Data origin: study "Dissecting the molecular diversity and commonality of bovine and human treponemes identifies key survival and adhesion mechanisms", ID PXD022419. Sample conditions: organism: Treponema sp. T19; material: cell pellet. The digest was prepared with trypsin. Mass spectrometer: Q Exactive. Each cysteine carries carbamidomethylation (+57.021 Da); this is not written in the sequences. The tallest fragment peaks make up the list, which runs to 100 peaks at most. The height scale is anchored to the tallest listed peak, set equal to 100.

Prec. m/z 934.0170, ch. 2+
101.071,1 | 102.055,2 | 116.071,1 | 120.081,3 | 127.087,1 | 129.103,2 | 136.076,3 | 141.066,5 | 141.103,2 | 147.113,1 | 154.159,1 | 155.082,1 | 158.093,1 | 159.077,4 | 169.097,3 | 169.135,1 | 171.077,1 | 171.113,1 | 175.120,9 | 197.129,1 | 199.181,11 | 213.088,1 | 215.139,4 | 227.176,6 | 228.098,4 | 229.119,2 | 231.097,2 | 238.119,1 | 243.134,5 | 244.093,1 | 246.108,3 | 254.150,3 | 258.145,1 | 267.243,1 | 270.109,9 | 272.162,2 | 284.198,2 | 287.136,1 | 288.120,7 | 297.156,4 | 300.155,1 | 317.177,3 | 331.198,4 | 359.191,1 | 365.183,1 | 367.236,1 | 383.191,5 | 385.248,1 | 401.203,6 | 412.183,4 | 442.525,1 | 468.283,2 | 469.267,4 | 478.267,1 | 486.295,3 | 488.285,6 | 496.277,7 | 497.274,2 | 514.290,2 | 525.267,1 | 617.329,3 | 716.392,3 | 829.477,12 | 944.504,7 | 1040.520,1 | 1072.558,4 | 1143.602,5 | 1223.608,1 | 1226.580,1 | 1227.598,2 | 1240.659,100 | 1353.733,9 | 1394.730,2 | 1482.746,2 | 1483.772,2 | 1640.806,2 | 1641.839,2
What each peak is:
m/z 101.071: immonium Q
m/z 102.055: immonium E
m/z 141.066: GT-18 internal
m/z 141.103: PA-28 internal
m/z 158.093: y1-17
m/z 159.077: GT internal
m/z 169.097: PA internal
m/z 171.113: LG internal
m/z 175.120: y1
m/z 199.181: a2
m/z 213.088: TE-18 internal
m/z 215.139: EL-28 internal
m/z 227.176: b2
m/z 229.119: DI internal
m/z 231.097: TE internal
m/z 243.134: EL internal
m/z 244.093: QD internal
m/z 254.150: LGT-18 internal
m/z 270.109: GTE-18 internal
m/z 272.162: LGT internal
m/z 284.198: b3
m/z 287.136: y2-17
m/z 288.120: GTE internal
m/z 297.156: PAQ internal
m/z 300.155: VEA internal
m/z 367.236: b4-18
m/z 385.248: b4
m/z 401.203: LGTE internal
m/z 412.183: PAQD internal
m/z 486.295: a5
m/z 488.285: y4
m/z 496.277: b5-18
m/z 514.290: b5
m/z 525.267: PAQDI internal
m/z 617.329: y5
m/z 716.392: y6
m/z 829.477: y7
m/z 944.504: y8
m/z 1072.558: y9
m/z 1143.602: y10
m/z 1240.659: y11
m/z 1353.733: y12
Plausible peptides:
* LLGTELPAQDIVEALER - 0.99
Mods: none
Calculated mass: 1866.0098 Da
Error: +5.1 ppm
Backbone bonds with an ion: 13 of 16
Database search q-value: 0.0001
Source protein: Phenylalanine--tRNA ligase beta subunit (pheT, A0AA87NP38)
Location: 312-328
Precursor neutral mass: 1866.019 Da
Order not shown by the fragments: A14-E16